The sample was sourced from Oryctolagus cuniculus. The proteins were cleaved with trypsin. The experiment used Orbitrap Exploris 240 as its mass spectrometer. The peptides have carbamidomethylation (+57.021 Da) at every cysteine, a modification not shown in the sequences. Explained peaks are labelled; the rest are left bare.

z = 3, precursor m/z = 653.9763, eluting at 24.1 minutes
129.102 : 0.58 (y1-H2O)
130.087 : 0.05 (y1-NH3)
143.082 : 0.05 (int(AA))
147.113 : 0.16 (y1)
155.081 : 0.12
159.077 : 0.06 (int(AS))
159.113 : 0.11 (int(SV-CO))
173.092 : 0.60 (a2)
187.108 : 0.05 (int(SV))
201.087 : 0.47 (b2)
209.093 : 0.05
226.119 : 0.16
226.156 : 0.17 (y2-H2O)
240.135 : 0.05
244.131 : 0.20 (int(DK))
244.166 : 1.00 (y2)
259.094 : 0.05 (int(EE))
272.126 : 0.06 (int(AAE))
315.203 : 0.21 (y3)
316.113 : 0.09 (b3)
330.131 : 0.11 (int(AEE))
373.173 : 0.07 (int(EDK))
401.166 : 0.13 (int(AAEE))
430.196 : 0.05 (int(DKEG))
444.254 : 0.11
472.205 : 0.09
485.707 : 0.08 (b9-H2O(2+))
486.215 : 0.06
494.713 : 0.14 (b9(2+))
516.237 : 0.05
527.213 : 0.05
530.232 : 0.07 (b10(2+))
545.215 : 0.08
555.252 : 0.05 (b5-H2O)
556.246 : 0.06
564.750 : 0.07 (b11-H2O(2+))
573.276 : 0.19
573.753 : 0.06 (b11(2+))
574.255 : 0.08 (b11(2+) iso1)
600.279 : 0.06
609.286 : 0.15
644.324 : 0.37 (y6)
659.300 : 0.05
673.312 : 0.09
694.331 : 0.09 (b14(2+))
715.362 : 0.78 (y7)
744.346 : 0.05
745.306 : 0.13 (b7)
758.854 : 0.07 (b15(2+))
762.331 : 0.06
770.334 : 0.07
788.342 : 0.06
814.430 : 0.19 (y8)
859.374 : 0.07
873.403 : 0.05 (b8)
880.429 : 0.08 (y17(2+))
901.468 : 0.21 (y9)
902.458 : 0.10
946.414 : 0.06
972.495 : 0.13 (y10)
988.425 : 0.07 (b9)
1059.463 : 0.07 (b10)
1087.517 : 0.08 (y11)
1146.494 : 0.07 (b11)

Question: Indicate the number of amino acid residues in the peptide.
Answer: The peptide has 19 residues.

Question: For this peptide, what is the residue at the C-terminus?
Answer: K, that is, lysine.

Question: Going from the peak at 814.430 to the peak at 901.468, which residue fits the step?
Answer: Difference 87.038, in line with serine (S) (residue mass 87.032).

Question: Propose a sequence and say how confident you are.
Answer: AEDKEGDKDASVAAEEAPK - 0.99

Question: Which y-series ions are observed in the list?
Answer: y1, y2, y3, y6, y7, y8, y9, y10, y11 and y17.